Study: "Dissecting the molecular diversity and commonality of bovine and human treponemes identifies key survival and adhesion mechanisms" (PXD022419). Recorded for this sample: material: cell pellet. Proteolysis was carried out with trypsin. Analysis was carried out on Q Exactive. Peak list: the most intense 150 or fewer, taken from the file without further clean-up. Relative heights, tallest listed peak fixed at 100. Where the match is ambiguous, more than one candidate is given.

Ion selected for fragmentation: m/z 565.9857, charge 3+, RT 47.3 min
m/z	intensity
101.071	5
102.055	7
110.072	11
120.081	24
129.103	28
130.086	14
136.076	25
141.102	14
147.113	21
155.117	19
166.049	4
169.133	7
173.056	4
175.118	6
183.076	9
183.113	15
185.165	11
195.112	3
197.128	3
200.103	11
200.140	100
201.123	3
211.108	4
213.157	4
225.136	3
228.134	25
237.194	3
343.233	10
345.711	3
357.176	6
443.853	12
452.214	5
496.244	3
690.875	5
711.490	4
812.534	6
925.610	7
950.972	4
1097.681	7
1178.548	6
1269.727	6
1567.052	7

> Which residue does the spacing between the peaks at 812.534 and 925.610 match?
A residue mass of 113.084, that of leucine or isoleucine (L/I), matches the observed gap of 113.076.

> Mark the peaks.
147.113 y1, 343.233 y3, 711.490 y6, 812.534 y7, 925.610 y8, 1097.681 y10, 1269.727 y12, 228.134 b2, 129.103 y1-H2O, 130.086 y1-NH3, 690.875 y13-NH3(2+), 211.108 b2-NH3, 200.140 a2, 169.133 int(PV-CO), 173.056 int(GD), 183.113 int(TV-H2O), 197.128 int(PV), 200.103 int(AQ), 201.123 int(TV), 101.071 immonium Q

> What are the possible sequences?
{"NIAQGDGDLTVRLPVK": "99%"}